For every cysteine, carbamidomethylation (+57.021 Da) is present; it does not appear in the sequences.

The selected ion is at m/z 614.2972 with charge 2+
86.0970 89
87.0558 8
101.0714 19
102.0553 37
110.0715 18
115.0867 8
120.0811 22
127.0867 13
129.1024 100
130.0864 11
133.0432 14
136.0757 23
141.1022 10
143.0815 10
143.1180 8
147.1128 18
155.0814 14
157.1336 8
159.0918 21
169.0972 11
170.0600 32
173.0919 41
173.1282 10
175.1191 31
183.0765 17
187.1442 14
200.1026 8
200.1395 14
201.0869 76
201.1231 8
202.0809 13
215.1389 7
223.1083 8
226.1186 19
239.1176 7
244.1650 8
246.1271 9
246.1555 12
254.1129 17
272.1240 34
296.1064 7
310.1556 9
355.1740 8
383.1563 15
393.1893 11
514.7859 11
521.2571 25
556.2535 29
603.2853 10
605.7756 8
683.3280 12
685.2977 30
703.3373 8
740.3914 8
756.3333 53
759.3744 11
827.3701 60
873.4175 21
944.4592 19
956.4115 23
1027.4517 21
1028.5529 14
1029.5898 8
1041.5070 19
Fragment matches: 87.06 is imm. N, 102.06 is imm. E, 159.09 is imm. W, 175.12 is y1, 246.16 is y2, 355.17 is b3, 521.26 is y10++, 603.29 is y5, 759.37 is y7, 873.42 is y8, 944.46 is y9, 1041.51 is y10
ID: WPANGVNNEAR (highly likely, 90%)
Mods: none; Formula: C52H78N18O17; Monoisotopic mass: 1226.5792 Da; Precursor error: +0.5 ppm; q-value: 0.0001; Source protein: Heat-shock protein (GL50803_0016412, A8BQB8); Measured neutral mass: 1226.580 Da

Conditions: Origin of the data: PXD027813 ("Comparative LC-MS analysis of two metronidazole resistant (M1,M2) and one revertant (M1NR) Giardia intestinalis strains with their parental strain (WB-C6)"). The sample was taken from Giardia lamblia ATCC 50803. Peptides were produced with trypsin as the protease. Fragment spectra were generated by HCD and measured on Q Exactive Plus.